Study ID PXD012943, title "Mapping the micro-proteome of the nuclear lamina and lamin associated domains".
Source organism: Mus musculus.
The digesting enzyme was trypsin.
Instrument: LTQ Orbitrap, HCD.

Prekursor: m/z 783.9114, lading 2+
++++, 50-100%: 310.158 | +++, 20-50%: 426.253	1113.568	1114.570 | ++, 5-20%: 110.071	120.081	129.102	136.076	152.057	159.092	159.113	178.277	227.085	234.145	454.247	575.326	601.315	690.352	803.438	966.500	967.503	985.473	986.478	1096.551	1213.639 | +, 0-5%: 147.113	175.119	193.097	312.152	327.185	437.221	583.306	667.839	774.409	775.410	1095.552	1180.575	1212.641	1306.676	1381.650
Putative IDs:
1. K[Biotin]VFYIDRNASK	90%
Modifications: biotinylation on K1
Monoisotopic mass: 1565.8024 Da
Share of listed intensity explained: 45%
Protein's organism: Mus musculus
Measured neutral mass: 1565.808 Da
Peak annotations:
426.253 → a2
1113.568 → y9
136.076 → imm. Y
967.503 → y8 M+1
966.500 → y8
601.315 → b3
575.326 → y5
1096.551 → y9-NH3
454.247 → b2
129.102 → y1-H2O
120.081 → imm. F
803.438 → y7
690.352 → y6
234.145 → y2
1212.641 → y10
583.306 → b3-H2O
327.185 → a1
437.221 → b2-NH3
147.113 → y1
1095.552 → y9-H2O